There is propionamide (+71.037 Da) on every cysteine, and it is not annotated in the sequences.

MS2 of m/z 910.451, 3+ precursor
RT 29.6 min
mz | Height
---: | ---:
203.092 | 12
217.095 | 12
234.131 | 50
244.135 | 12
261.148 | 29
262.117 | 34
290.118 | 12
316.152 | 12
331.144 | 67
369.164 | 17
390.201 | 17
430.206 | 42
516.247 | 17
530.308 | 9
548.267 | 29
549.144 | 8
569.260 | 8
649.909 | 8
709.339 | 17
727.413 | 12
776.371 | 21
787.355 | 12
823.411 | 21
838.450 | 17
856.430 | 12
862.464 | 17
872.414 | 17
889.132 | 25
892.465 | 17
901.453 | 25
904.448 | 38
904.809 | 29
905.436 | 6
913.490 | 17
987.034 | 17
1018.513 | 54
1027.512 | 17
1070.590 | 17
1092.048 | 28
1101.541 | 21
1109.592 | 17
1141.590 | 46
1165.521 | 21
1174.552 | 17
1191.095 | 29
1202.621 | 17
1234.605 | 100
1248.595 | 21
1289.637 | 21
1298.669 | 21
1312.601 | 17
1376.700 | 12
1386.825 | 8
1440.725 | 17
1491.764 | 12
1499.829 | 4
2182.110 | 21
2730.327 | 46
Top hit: NFSVVEQEKIDKFM[Oxidation]LELDGTENK
Reliability: near certain, 99%
PTMs: oxidation on M14
Elemental formula: C119H189N29O42S
Explained intensity: 52%
Bonds covered: 12 of 22
Observed mass: 2728.331 Da
Order not fixed by the main ion series: N1-F2, Q7-D11, L17-D18, G19-T20, E21-K23
Explained peaks: {"y21^2": 1234.605, "b3-H2O": 331.144, "y9": 1018.513, "b4-H2O": 430.206, "precursor-H2O^3": 904.448, "b2": 262.117, "y20^2": 1191.095, "y5": 548.267, "y18^2": 1092.048, "y7": 776.371, "y21^3": 823.411, "y10-CH4SO": 1101.541, "y10": 1165.521, "b11": 1289.637, "b18": 2182.110, "y17^2": 1027.512, "y3": 390.201, "y21-CH4SO^2": 1202.621, "y11": 1312.601, "y12": 1440.725, "b7-NH3": 787.355, "b14^2": 856.430, "y12-CH4SO": 1376.700, "y8": 905.436}

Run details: Sample species: Dicentrarchus labrax. Recorded for this sample: run type: pooled QC. Protein cleavage by trypsin. The mass spectrometer was TripleTOF 5600.